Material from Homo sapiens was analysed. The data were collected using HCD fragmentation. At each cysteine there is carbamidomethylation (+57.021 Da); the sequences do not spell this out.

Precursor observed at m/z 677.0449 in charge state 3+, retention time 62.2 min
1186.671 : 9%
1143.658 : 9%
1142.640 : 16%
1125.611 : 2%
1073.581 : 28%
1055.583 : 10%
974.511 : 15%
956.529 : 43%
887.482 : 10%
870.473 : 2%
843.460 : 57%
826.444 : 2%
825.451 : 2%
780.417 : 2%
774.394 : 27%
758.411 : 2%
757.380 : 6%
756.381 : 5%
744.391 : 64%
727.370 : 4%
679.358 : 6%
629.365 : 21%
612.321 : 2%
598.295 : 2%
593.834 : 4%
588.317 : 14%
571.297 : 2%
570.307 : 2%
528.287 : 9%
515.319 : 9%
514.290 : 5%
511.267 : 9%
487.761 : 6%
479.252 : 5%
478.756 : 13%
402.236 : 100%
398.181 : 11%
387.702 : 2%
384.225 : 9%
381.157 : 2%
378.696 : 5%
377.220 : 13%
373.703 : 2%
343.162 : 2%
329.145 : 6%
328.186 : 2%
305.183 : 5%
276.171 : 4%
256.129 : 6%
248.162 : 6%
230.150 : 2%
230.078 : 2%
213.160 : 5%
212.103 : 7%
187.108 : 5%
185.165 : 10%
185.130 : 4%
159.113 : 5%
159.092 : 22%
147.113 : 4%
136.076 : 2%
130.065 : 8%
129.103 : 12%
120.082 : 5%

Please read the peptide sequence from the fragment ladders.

The precursor, m/z 677.0449 with charge state 3+, has neutral mass 2028.113 Da.

The y series goes from the C-terminus, and its starting value is water plus a proton (19.018):
y1 147.113: +128.095 = K
y2 248.162: +101.049 = T
y3 305.183: +57.021 = G
y4 402.236: +97.053 = P
y5 515.319: +113.083 = L/I
y6 629.365: +114.046 = N
y7 744.391: +115.026 = D
y8 843.460: +99.069 = V
y? 1142.640: +299.180 = maybe L/I + W; order not shown
Delta mass, final y ion to intact peptide (MH+): 886.48 = an open gap

b ions read from the N-terminal end; the starting point is a proton (1.007):
b2 276.171: +275.164 = maybe F + K; order not shown
b3 377.220: +101.049 = T
b5 588.317: +211.097 = maybe N + P; order not shown
b6 774.394: +186.077 = W
b7 887.482: +113.088 = L/I
b8 974.511: +87.029 = S
b9 1073.581: +99.070 = V
b10 1186.671: +113.090 = L/I

Partial sequence: [275.164 Da]T[211.097 Da]WLSVLVDNLPGTK. L = Leu or Ile.

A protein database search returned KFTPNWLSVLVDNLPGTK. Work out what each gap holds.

KF weighs 275.163, for the gap of 275.164.
PN weighs 211.096, for the gap of 211.097.
Its calculated mass is 2028.104 Da, and the precursor gives 2028.113.

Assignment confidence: high, 99%
Ion assignments: {"y1": 147.113, "y2": 248.162, "y3": 305.183, "y4": 402.236, "y5": 515.319, "y6": 629.365, "y7": 744.391, "y8": 843.460, "y11": 1142.640, "b2": 276.171, "b3": 377.220, "b5": 588.317, "b6": 774.394, "b6²⁺": 387.702, "b7": 887.482, "b8": 974.511, "b8²⁺": 487.761, "b9": 1073.581, "b10": 1186.671, "b10²⁺": 593.834, "y1-H2O": 129.103, "y2-H2O": 230.150, "y4-H2O": 384.225, "y7-NH3": 727.370, "y8-H2O": 825.451, "y11-NH3": 1125.611, "b5-H2O": 570.307, "b5-NH3": 571.297, "b6-H2O": 756.381, "b6-H2O²⁺": 378.696, "b8-H2O²⁺": 478.756, "b8-NH3²⁺": 479.252, "b9-H2O": 1055.583, "b9-H2O²⁺": 528.287, "internal-SV-CO": 159.113, "internal-VL-CO": 185.165, "internal-SV": 187.108, "internal-PN": 212.103, "internal-VL": 213.160, "internal-DN": 230.078, "internal-PGT": 256.129, "internal-LVD": 328.186, "internal-VDN": 329.145, "internal-DNL": 343.162, "internal-PNW": 398.181, "internal-PNWL": 511.267, "immonium F": 120.082, "immonium W": 159.092}